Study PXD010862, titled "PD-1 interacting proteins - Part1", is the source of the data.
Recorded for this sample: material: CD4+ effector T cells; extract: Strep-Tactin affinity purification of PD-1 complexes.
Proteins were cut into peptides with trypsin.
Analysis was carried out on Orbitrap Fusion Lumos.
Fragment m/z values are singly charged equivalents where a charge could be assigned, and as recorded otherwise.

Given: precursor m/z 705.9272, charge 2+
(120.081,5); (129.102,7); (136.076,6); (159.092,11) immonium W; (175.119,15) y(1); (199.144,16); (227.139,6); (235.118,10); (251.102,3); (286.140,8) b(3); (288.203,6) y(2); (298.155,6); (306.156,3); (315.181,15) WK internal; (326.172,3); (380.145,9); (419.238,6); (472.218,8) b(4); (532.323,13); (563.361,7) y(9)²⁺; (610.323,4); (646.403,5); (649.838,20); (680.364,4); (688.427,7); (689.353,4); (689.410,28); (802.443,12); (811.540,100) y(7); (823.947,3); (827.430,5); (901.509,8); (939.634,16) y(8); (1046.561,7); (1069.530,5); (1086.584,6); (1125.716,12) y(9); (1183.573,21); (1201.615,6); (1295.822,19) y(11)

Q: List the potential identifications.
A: DGIWKPTLVILR (very strong)